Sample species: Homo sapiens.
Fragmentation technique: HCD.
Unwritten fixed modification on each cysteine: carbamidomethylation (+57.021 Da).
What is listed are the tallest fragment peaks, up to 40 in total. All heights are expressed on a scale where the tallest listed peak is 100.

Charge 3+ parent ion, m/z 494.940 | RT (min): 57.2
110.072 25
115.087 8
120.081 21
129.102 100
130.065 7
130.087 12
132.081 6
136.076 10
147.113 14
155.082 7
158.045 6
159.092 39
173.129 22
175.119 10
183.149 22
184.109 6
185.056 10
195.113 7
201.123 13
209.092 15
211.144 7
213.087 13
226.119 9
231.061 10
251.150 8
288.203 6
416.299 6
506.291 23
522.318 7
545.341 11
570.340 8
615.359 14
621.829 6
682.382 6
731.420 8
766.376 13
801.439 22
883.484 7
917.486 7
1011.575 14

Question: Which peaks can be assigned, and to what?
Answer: 147.113 = y1; 615.359 = y5; 801.439 = y6; 1011.575 = y8; 506.291 = y8^2; 570.340 = y9^2; 231.061 = b2; 682.382 = b6; 129.102 = y1-18; 130.087 = y1-17; 159.092 = immonium W

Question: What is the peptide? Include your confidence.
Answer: N[+0.9840]DIKPIWQRPSK
P(correct): 99%

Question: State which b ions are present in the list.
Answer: b2 and b6.

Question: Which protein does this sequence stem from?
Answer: Endoplasmin (HSP90B1, P14625), residues 337 to 348.

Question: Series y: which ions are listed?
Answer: y1, y5, y6, y8 and y9.